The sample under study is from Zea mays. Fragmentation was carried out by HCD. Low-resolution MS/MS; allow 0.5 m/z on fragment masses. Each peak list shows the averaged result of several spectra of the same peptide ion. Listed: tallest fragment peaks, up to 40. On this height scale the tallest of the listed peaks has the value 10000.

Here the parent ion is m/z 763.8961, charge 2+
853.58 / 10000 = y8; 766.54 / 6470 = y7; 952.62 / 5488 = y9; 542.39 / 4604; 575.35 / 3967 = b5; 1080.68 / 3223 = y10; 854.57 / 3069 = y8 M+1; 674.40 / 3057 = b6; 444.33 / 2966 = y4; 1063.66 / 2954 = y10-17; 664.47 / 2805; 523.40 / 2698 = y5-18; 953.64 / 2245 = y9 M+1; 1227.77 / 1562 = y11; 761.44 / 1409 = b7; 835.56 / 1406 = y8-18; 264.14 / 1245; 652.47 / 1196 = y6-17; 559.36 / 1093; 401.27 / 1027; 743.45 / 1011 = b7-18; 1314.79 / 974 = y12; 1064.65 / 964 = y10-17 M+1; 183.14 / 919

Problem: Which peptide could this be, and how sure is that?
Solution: DPSFQVSPQPPLSK
Confidence: confident

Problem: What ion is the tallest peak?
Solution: m/z 853.58 represents y8, namely the last 8 residues (SPQPPLSK), charge 1+.

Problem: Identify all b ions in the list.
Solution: b5, b6 and b7.

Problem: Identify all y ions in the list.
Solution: y4, y7, y8, y9, y10, y11 and y12.

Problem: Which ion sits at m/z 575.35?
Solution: The ion observed at m/z 575.35 is b5. It represents the first 5 residues (DPSFQ), charge 1+.